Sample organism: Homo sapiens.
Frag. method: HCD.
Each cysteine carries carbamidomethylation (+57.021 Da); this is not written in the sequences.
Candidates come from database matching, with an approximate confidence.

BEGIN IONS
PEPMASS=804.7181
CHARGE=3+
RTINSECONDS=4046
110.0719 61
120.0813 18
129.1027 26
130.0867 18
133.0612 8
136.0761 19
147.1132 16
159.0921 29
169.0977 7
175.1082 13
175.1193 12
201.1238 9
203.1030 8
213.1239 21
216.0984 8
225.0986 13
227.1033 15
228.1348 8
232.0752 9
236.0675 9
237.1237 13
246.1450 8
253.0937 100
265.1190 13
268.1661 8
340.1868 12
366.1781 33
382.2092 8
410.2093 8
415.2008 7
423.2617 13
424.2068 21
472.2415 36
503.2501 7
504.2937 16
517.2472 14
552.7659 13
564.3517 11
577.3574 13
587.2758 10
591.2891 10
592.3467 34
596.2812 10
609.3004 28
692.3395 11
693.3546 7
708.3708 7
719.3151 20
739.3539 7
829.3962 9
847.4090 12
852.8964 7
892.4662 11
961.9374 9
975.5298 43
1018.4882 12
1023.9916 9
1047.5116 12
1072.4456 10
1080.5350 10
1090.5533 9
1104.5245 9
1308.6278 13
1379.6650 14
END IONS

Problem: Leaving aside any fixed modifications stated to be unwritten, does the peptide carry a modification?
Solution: No, none.

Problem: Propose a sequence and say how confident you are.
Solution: DHLTAATHWASMDPAVVHPELN (99%)

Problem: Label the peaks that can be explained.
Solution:
110.0719	Imm-H
133.0612	y1
159.0921	Imm-W
169.0977	internal PA
225.0986	a2
227.1033	internal PE
228.1348	y2-18
246.1450	y2
253.0937	b2
268.1661	internal PAV
340.1868	internal PEL
366.1781	b3
415.2008	b8-18^2
424.2068	b8^2
472.2415	y4
504.2937	internal PAVVH
517.2472	b9^2
552.7659	b10^2
587.2758	b11-18^2
591.2891	b6-18
596.2812	b11^2
609.3004	b6
692.3395	b7-18
708.3708	y6
719.3151	b13^2
829.3962	b8-18
847.4090	b8
852.8964	b16^2
975.5298	y9
1023.9916	y19^2
1080.5350	y20^2
1090.5533	y10
1104.5245	b10
1308.6278	y12
1379.6650	y13

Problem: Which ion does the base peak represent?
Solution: The ion b2 accounts for m/z 253.0937: the first 2 residues (DH), charge 1+.

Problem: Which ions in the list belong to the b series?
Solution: b2, b3, b6, b8, b9, b10, b11, b13 and b16.